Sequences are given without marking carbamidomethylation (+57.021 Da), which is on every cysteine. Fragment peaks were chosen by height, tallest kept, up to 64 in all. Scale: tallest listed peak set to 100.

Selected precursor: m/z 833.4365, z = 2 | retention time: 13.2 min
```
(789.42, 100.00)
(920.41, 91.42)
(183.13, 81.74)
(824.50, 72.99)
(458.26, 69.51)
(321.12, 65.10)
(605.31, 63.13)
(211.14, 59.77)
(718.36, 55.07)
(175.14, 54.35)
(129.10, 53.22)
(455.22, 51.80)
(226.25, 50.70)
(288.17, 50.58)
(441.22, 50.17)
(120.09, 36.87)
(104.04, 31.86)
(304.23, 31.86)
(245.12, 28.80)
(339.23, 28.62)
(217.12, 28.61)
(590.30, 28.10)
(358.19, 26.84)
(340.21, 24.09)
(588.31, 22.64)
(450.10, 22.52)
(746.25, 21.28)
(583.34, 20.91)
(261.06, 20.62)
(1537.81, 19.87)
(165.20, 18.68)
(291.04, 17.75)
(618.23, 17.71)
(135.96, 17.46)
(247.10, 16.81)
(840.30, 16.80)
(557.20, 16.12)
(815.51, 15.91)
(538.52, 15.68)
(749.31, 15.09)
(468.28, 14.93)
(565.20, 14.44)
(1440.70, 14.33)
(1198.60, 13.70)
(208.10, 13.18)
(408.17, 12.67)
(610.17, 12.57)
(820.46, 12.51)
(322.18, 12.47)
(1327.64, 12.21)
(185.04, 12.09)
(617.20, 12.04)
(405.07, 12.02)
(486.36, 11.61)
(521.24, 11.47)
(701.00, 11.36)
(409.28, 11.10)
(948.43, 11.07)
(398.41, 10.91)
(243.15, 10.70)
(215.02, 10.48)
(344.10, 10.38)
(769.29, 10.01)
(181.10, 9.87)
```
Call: KPLEDYMALFPSVR - confident, 99%
Calculated monoisotopic mass: 1664.8596 Da | Mass error: -0.7 ppm | Explained intensity: 54% | Backbone bonds with an ion: 11 of 13 | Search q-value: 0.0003 | Stretches of unproven order: P11-V13
Assignments: immonium M 104.04; immonium F 120.09; immonium Y 135.96; y1 175.14; b2-H2O 208.10; b2 226.25; b3-H2O 321.12; b3 339.23; y3-NH3 344.10; y4-NH3 441.22; y4 458.26; b4 468.28; b5-H2O 565.20; b5 583.34; y5-NH3 588.31; y5 605.31; y6 718.36; b6 746.25; y13^2 769.29; y7 789.42; parent-H2O^2 824.50; y8 920.41; b8 948.43; y10 1198.60; y11 1327.64; y12 1440.70; y13 1537.81

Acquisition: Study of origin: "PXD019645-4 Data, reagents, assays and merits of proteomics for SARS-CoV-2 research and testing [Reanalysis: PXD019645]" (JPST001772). The sample was digested using trypsin. Source instrument: Orbitrap Fusion Lumos. MS2 resolution: low (0.5 m/z tolerance).